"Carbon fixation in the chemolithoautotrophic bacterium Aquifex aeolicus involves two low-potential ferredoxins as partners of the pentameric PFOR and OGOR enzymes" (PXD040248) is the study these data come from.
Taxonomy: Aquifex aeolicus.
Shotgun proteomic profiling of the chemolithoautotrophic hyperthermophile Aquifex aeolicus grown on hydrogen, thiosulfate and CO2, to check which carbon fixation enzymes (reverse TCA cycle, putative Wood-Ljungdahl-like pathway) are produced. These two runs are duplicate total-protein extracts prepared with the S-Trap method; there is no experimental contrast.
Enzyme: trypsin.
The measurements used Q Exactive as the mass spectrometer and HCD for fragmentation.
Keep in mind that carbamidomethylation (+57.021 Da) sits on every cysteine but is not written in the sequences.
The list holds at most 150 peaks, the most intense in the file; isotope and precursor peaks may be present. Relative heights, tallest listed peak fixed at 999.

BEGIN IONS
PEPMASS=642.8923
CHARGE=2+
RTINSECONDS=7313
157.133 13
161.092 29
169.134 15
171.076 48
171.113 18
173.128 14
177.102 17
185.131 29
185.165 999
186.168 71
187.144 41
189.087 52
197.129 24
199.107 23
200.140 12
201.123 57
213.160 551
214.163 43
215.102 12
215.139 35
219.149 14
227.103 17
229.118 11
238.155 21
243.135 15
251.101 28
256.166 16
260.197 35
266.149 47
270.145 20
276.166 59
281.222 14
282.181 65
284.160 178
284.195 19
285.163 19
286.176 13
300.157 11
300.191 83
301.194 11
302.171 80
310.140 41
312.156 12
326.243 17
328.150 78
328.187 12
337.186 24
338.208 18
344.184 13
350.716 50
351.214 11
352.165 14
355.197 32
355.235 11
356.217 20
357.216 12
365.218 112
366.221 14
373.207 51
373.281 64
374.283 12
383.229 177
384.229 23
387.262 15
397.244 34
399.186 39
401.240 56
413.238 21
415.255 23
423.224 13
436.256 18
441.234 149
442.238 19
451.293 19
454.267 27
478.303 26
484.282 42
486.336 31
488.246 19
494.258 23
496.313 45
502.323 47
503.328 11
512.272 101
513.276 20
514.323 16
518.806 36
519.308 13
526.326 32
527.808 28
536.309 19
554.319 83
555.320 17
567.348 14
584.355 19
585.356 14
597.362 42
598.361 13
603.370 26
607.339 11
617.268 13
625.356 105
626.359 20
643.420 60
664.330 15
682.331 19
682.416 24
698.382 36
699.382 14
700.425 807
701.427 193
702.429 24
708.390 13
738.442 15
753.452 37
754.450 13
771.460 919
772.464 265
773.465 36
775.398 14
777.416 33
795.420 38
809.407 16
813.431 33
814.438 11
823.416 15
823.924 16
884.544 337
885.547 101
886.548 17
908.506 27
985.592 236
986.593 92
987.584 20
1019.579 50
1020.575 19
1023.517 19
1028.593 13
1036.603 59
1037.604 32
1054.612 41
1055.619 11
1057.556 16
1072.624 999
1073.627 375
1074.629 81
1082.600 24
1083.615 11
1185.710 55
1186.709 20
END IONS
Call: VLSTIAPTELLK (99%)
Molecular formula: C59H105N13O18 | Theoretical neutral mass: 1283.7701 Da | Precursor mass error: -0.0 ppm | Intensity explained: 81% | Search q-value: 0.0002 | Protein's organism: Aquifex aeolicus | Cleavage: one end was not made by the enzyme
Annotation: 161.092 -> internal ST-CO, 171.076 -> internal ST-H2O, 171.113 -> internal PT-CO, 173.128 -> internal LS-CO, 185.165 -> a2, 186.168 -> a2 iso1, 187.144 -> internal TI-CO, 189.087 -> internal ST, 197.129 -> internal TI-H2O, 199.107 -> internal PT, 201.123 -> internal LS, 213.160 -> b2, 214.163 -> b2 iso1, 215.139 -> internal TI, 243.135 -> internal EL, 260.197 -> y2, 270.145 -> internal APT, 282.181 -> b3-H2O, 284.160 -> internal LST-H2O, 285.163 -> internal LST-H2O iso1, 286.176 -> internal TIA, 300.191 -> b3, 301.194 -> b3 iso1, 302.171 -> internal LST, 310.140 -> internal PTE-H2O, 328.150 -> internal PTE, 338.208 -> internal ELL-H2O, 344.184 -> internal TEL, 350.716 -> y6++, 351.214 -> y6++ iso1, 356.217 -> internal ELL, 373.207 -> internal STIA, 373.281 -> y3, 374.283 -> y3 iso1, 383.229 -> b4-H2O, 384.229 -> b4-H2O iso1, 399.186 -> internal APTE, 401.240 -> b4, 415.255 -> internal LSTI, 441.234 -> internal PTEL, 442.238 -> internal PTEL iso1, 496.313 -> b5-H2O, 502.323 -> y4, 503.328 -> y4 iso1, 514.323 -> b5, 527.808 -> y10-H2O++, 554.319 -> internal PTELL, 555.320 -> internal PTELL iso1, 567.348 -> b6-H2O, 584.355 -> y11-H2O++, 603.370 -> y5, 682.416 -> b7, 700.425 -> y6, 701.427 -> y6 iso1, 702.429 -> y6 iso2, 753.452 -> y7-H2O, 754.450 -> y7-H2O iso1, 771.460 -> y7, 772.464 -> y7 iso1, 773.465 -> y7 iso2, 884.544 -> y8, 885.547 -> y8 iso1, 886.548 -> y8 iso2, 985.592 -> y9, 986.593 -> y9 iso1, 1054.612 -> y10-H2O, 1055.619 -> y10-H2O iso1, 1072.624 -> y10, 1073.627 -> y10 iso1, 1074.629 -> y10 iso2, 1185.710 -> y11, 1186.709 -> y11 iso1